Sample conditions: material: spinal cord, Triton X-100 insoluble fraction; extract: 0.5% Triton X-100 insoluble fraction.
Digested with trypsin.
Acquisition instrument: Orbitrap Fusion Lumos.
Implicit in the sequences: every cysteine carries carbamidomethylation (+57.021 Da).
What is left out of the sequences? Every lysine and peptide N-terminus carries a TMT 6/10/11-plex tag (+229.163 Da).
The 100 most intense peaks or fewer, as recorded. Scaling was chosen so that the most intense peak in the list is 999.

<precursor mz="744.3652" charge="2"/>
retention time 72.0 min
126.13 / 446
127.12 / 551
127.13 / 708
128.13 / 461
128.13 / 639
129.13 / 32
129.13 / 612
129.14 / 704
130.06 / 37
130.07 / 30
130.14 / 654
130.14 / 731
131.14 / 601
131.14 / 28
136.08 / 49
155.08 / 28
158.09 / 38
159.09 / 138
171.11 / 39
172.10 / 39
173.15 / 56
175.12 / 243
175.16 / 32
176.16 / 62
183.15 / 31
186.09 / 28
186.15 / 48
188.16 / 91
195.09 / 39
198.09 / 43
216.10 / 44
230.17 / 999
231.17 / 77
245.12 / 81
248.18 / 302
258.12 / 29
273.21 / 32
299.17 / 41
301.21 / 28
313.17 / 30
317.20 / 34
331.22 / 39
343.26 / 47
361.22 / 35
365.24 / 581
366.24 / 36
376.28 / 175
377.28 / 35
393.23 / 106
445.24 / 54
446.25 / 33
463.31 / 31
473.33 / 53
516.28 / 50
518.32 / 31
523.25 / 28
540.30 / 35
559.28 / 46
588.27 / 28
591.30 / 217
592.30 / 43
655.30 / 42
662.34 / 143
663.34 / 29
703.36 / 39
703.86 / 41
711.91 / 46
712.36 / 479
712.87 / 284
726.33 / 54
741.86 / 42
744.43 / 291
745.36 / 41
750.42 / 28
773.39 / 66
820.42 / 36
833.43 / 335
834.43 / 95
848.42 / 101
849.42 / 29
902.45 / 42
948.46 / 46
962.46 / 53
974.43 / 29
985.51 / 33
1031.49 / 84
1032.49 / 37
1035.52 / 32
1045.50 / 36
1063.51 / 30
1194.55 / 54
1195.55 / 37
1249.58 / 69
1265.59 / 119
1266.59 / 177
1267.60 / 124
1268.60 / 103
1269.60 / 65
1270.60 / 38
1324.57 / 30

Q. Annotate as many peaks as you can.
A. y1 at 175.12 | y3 at 361.22 | y7 at 833.43 | y8 at 948.46 | b1 at 393.23 | b3 at 655.30 | b4 at 726.33 | y1-NH3 at 158.09 | y2-NH3 at 245.12 | y4-NH3 at 445.24 | y5-NH3 at 559.28 | y9-CH4SO at 1031.49 | b3-CH4SO at 591.30 | b4-CH4SO at 662.34 | b5-CH4SO at 848.42 | b6-CH4SO at 962.46 | b7-CH4SO at 1063.51 | a1 at 365.24 | precursor-CH4SO++ at 712.36 | Imm-Y at 136.08 | Imm-W at 159.09 | cleaved tag at 230.17 | reporter at 126.13 | reporter at 127.12 | reporter at 127.13 | reporter at 128.13 | reporter at 128.13 | reporter at 129.13 | reporter at 129.13 | reporter at 129.14 | reporter at 130.14 | reporter at 130.14 | reporter at 131.14 | reporter at 131.14 | cleaved tag M+1 at 231.17 | a1 M+1 at 366.24 | y4-NH3 M+1 at 446.25 | b3-CH4SO M+1 at 592.30 | b4-CH4SO M+1 at 663.34 | precursor-CH4SO++ M+1 at 712.87 | y7 M+1 at 834.43 | b5-CH4SO M+1 at 849.42 | y9-CH4SO M+1 at 1032.49

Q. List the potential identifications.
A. YM[Oxidation]DAWNTVSR [0.99]

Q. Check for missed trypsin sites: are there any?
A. No site was missed.

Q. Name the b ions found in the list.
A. b1, b3 and b4.

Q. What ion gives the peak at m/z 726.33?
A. m/z 726.33 is assigned as b4, that is, the first 4 residues (YMDA), charge 1+.

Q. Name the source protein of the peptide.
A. Mitochondrial import inner membrane translocase subunit Tim13 (Timm13, P62075), residues 73 to 82.